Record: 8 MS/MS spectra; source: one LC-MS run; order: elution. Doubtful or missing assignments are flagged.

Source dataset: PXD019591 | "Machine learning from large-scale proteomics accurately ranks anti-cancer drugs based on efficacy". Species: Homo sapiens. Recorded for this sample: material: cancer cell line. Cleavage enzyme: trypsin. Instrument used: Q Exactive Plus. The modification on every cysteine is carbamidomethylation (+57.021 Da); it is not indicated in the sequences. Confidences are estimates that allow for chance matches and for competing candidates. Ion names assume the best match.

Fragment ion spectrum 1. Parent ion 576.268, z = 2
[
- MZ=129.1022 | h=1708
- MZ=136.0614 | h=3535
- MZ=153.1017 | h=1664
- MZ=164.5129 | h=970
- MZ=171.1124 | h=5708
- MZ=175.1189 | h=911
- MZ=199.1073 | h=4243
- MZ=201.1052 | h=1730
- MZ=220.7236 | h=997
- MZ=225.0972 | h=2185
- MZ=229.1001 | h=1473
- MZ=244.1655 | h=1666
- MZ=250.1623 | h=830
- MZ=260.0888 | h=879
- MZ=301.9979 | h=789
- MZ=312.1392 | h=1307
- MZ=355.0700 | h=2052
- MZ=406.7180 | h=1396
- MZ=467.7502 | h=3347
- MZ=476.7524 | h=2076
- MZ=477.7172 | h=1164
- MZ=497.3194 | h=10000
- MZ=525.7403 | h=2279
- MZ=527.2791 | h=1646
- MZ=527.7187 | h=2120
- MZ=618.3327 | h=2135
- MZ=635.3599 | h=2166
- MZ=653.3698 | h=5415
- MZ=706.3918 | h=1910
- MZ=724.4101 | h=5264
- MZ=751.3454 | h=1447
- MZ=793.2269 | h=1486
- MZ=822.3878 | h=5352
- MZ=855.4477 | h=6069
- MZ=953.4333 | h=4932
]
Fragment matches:
129.1022 → y1-H2O
171.1124 → a2
199.1073 → b2
201.1052 → internal PM-CO
229.1001 → internal PM
244.1655 → y2
312.1392 → b3-H2O
476.7524 → y9-H3PO4(2+)
497.3194 → y4
525.7403 → y9(2+)
527.2791 → p-H3PO4(2+)
653.3698 → y6-H3PO4
724.4101 → y7-H3PO4
751.3454 → y6
822.3878 → y7
855.4477 → y8-H3PO4
953.4333 → y8
Ranked matches:
- TPMASS(ph)PRPK (98%)
Bond coverage: 6 of 9

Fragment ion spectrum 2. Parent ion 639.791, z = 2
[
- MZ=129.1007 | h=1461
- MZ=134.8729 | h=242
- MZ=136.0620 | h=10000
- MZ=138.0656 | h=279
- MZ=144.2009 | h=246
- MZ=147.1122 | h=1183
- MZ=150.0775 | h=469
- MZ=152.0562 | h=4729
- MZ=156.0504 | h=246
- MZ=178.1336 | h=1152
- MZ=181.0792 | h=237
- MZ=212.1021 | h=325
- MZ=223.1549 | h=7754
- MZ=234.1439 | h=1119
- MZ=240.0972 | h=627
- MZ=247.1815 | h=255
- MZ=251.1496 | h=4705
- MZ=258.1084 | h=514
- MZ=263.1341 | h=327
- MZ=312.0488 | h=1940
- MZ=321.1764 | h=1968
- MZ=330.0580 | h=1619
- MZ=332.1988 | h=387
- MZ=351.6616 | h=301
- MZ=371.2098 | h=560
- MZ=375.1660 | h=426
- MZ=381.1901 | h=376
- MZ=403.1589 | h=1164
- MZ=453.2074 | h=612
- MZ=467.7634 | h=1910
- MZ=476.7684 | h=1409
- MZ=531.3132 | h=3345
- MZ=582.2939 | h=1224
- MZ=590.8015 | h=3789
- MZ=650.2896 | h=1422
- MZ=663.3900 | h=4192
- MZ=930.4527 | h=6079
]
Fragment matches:
129.1007 → y1-H2O
147.1122 → y1
223.1549 → a2
234.1439 → y2
251.1496 → b2
321.1764 → y3
453.2074 → b4
531.3132 → y5
590.8015 → p-H3PO4(2+)
650.2896 → b6-H3PO4
930.4527 → y9-H3PO4
Ranked matches:
- HISDQS(ph)PLSSK (95%)
Bond coverage: 6 of 10

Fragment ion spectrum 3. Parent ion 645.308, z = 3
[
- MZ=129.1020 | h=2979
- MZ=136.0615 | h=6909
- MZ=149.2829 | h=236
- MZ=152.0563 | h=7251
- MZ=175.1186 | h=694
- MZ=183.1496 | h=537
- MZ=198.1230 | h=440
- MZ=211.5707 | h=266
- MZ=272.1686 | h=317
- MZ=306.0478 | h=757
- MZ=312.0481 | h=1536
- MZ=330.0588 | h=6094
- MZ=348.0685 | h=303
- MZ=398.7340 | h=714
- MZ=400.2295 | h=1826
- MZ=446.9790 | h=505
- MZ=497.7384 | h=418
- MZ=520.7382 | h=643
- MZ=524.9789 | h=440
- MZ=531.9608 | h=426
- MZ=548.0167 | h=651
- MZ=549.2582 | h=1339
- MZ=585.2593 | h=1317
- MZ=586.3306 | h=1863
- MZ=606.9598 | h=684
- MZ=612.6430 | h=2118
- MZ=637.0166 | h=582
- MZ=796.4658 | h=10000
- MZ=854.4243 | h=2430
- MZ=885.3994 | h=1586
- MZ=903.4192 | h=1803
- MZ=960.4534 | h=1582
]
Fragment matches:
175.1186 → y1
198.1230 → b2-H3PO4
398.7340 → y8(2+)
400.2295 → y4
520.7382 → b11-H3PO4(2+)
586.3306 → y6
612.6430 → p-H3PO4(3+)
796.4658 → y8
854.4243 → y18-H3PO4(2+)
903.4192 → y18(2+)
Ranked matches:
- KS(ph)QSSGSSATHPISVPGAR (20%)
- KSQS(ph)SGSSATHPISVPGAR (15%)
- KSQSSGSS(ph)ATHPISVPGAR (15%)
- KSQSS(ph)GSSATHPISVPGAR (15%)

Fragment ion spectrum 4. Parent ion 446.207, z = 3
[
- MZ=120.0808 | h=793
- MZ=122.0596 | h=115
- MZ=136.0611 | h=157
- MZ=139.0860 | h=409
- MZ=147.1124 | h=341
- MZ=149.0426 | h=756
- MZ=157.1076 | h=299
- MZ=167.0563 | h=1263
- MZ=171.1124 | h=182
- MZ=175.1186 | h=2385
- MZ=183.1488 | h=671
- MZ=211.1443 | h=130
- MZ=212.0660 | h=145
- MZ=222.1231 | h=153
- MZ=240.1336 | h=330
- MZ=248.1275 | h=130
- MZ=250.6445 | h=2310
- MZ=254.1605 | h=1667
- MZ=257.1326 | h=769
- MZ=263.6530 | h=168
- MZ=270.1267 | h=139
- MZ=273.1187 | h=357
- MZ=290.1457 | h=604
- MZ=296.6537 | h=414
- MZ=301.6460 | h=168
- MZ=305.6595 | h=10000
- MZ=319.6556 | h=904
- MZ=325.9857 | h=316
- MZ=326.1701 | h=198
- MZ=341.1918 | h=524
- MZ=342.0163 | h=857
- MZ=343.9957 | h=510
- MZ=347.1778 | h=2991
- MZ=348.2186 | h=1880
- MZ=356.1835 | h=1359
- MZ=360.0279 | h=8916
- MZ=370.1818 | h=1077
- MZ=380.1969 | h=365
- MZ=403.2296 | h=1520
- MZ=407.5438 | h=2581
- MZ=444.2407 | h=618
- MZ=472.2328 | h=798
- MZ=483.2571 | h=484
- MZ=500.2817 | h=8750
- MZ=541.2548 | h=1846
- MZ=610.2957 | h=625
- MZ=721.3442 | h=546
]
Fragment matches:
157.1076 → y1-H2O
175.1186 → y1
250.6445 → y4(2+)
254.1605 → b2
273.1187 → y2-NH3
290.1457 → y2
319.6556 → b6-H3PO4(2+)
326.1701 → internal PLD
341.1918 → b3
370.1818 → b7-H3PO4(2+)
403.2296 → y3
444.2407 → a4
472.2328 → b4
483.2571 → y4-NH3
500.2817 → y4
541.2548 → b5-H3PO4
Ranked matches:
- RPSMS(ph)PTPLDR (95%)
Bond coverage: 7 of 10

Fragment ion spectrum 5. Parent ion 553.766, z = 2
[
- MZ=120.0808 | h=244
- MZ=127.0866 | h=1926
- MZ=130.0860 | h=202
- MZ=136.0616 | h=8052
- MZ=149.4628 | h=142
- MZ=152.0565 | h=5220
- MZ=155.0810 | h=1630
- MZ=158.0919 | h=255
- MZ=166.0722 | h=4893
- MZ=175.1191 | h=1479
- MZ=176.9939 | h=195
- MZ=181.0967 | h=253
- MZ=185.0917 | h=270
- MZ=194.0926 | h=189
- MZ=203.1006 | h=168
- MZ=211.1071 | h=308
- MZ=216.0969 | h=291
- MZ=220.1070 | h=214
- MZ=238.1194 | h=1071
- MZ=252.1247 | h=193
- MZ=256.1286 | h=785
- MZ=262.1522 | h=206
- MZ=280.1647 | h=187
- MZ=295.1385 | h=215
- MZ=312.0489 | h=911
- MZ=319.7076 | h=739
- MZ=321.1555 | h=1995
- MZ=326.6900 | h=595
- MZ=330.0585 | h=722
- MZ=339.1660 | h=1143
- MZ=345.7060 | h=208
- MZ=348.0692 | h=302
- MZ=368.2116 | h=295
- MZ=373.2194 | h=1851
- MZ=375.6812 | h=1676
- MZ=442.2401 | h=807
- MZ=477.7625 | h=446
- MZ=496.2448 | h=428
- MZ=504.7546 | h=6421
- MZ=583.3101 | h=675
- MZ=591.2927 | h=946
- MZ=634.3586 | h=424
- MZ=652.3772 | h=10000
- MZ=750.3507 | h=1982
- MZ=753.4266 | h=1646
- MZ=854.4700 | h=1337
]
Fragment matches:
127.0866 → a2
155.0810 → b2
158.0919 → y1-NH3
175.1191 → y1
185.0917 → internal TT-H2O
203.1006 → internal TT
238.1194 → b3-H2O
256.1286 → b3
326.6900 → y6-H3PO4(2+)
339.1660 → b4-H2O
373.2194 → y3
375.6812 → y6(2+)
442.2401 → y4-H3PO4
652.3772 → y6-H3PO4
750.3507 → y6
753.4266 → y7-H3PO4
854.4700 → y8-H3PO4
Ranked matches:
- GPTTPLS(ph)PTR (99%)
Bond coverage: 5 of 9

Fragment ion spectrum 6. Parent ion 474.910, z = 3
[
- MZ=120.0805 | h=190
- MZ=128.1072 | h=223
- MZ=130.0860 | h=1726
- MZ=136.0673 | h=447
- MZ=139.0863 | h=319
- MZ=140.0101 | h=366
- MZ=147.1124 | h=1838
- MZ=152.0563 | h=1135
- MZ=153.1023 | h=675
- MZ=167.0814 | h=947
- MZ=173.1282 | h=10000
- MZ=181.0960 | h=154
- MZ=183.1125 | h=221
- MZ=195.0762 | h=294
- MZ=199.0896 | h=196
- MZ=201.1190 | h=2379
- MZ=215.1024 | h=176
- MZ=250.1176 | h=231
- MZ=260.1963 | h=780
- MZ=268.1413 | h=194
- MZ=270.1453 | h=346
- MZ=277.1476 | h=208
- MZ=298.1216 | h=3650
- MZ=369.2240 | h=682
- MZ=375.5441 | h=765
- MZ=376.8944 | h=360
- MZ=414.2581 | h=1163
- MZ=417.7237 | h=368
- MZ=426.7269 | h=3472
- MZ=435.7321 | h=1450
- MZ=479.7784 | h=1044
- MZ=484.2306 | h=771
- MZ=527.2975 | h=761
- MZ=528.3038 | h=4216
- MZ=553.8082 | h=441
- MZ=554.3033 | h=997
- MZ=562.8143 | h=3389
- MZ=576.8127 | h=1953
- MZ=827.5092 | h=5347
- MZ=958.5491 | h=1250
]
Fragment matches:
130.0860 → y1-NH3
147.1124 → y1
173.1282 → a2
183.1125 → b2-H2O
260.1963 → y2
270.1453 → b3-H3PO4
414.2581 → y7(2+)
479.7784 → y8(2+)
528.3038 → y9(2+)
562.8143 → y10-H3PO4(2+)
827.5092 → y7
958.5491 → y8
Ranked matches:
- SLS(ph)PMSQRPVLK (98%)
Bond coverage: 5 of 11

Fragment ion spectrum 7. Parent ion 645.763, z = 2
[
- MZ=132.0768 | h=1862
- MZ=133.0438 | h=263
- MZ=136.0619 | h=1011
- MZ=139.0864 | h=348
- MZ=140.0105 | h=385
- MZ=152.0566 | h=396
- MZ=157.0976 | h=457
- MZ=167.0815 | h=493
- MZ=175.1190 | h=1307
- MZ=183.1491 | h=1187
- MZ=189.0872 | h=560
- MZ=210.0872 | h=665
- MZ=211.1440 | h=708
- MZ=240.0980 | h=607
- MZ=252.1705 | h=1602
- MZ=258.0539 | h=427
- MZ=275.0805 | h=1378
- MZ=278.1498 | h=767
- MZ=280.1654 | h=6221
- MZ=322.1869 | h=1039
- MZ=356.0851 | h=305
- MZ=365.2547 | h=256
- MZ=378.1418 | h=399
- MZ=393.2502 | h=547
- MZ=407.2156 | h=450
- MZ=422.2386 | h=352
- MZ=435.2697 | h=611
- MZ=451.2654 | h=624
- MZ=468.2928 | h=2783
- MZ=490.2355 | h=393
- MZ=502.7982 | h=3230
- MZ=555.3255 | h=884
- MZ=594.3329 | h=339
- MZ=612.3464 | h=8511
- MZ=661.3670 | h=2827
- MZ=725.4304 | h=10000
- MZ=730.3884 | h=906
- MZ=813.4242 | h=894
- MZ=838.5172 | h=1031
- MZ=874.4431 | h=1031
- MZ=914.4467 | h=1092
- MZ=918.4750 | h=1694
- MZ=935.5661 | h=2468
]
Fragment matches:
133.0438 → imm C(cam)
175.1190 → y1
258.0539 → b2-NH3
275.0805 → b2
322.1869 → y2
435.2697 → y3
661.3670 → y5
730.3884 → y6-H3PO4
918.4750 → y8-H3PO4
Ranked matches:
- NCSTS(ph)PEIFR (90%)
- NCS(ph)TSPEIFR (5%)
- NCST(ph)SPEIFR (5%)
Bond coverage: 5 of 9

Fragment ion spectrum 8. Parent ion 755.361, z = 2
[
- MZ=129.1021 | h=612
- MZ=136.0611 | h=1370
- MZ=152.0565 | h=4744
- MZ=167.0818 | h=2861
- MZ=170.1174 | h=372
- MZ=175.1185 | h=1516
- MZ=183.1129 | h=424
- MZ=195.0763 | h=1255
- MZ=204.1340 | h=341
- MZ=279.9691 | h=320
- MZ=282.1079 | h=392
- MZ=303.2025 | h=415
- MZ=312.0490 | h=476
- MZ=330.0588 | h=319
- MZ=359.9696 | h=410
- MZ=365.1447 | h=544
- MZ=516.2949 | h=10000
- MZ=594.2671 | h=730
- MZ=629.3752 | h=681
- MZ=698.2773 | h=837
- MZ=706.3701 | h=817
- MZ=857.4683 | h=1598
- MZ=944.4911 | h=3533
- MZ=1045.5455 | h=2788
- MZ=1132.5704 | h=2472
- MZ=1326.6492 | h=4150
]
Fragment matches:
175.1185 → y1
183.1129 → b2-H3PO4
516.2949 → y4
629.3752 → y5
706.3701 → p-H3PO4(2+)
857.4683 → y7
944.4911 → y8
1045.5455 → y9
1132.5704 → y10
Ranked matches:
- IS(ph)PSTSNNIPLMR (99%)
Bond coverage: 7 of 12